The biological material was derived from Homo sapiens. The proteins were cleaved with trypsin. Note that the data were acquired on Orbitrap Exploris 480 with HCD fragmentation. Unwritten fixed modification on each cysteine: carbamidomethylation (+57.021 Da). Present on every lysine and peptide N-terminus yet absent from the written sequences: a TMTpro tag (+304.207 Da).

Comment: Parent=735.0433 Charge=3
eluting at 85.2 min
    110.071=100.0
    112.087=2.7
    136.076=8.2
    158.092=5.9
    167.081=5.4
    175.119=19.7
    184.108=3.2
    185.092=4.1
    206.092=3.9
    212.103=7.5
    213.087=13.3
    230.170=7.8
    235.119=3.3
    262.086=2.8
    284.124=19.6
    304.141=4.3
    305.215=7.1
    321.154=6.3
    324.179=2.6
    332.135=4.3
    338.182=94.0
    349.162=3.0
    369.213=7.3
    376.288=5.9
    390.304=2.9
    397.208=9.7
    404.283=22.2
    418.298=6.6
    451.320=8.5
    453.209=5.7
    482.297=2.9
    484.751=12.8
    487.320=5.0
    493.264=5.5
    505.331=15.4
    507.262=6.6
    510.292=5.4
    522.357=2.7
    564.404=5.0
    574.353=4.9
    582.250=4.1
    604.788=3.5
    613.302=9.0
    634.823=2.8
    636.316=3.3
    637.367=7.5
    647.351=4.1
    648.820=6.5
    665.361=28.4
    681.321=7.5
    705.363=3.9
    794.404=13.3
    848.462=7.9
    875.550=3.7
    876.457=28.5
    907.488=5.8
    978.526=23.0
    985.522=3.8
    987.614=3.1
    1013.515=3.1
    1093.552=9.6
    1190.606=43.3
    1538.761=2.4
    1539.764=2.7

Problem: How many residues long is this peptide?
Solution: It contains 16 residues.

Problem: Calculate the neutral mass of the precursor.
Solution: Evaluating 3 × (m/z − 1.00728) gives 2202.108 Da.

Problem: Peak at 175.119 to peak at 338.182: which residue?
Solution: Subtraction gives 163.063, which matches the residue mass of tyrosine (Y) (163.063).

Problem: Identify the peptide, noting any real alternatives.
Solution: VTCPNHPDAILVEDYR
Est. probability: 0.99

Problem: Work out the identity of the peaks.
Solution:
110.07: imm H
112.09: imm R-NH3
136.08: imm Y
158.09: y1-NH3+
175.12: y1+
184.11: internal-PN-CO
185.09: internal-PD-CO
212.10: internal-PN
213.09: internal-PD
235.12: internal-HP
262.09: internal-TC
284.12: internal-PDA
305.22: whole tag
321.15: y2-NH3+
338.18: y2+
349.16: internal-PNH
376.29: a1+
397.21: internal-PDAI
404.28: b1+
453.21: y3+
487.32: b2-H2O+
505.33: b2+
507.26: b6++
510.29: internal-PDAIL
582.25: y4+
604.79: b8-NH3++
613.30: b8++
637.37: a3+
647.35: b3-H2O+
648.82: b9++
665.36: b3+
681.32: y5+
705.36: b10++
794.40: y6+
848.46: a5+
876.46: b5+
907.49: y7+
978.53: y8+
985.52: a6+
1013.52: b6+
1093.55: y9+
1190.61: y10+
1538.76: y13+
1539.76: y13+ isotope

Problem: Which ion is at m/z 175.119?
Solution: Assignment for m/z 175.119: y1+, i.e. the last residue (R), charge 1+.